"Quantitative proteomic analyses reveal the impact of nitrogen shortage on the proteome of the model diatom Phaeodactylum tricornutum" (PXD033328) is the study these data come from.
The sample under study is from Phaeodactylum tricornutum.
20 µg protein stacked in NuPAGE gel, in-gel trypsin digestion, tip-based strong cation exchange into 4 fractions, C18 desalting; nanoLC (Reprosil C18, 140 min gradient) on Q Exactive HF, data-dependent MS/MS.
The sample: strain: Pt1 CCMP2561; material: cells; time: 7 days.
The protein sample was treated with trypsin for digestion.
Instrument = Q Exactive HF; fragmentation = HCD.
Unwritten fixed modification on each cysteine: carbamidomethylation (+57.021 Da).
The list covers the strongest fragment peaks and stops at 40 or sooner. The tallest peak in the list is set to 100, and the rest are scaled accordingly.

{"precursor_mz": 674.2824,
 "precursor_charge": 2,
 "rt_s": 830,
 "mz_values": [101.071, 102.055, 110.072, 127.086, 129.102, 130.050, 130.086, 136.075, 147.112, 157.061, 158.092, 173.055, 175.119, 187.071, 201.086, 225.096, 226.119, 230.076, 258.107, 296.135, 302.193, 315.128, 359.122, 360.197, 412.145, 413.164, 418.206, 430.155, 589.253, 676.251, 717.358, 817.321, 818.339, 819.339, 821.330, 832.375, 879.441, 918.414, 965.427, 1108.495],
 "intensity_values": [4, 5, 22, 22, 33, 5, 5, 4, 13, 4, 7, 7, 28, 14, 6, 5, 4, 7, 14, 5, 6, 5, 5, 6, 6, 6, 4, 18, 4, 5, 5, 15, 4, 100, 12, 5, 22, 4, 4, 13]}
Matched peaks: 175.119 [y1 +R], 418.206 [y4 +GGE], 819.339 [y8], 918.414 [y9 +V], 173.055 [b2 +DG], 230.076 [b3 +G], 359.122 [b4 +E], 430.155 [b5 +A], 158.092 [y1-NH3], 412.145 [b5-H2O], 187.071 [int GE], 201.086 [int EA], 258.107 [int GEA], 315.128 [int GGEA], 102.055 [E immonium]
Sequence: DGGEAVPGCSGGER (0.99)
Chemical formula: C51H82N18O23S
Backbone bonds with an ion: 7 of 13
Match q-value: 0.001
Measured neutral mass: 1346.550 Da
Residues whose order the peaks leave open: D1-G2, P7-S10, G11-E13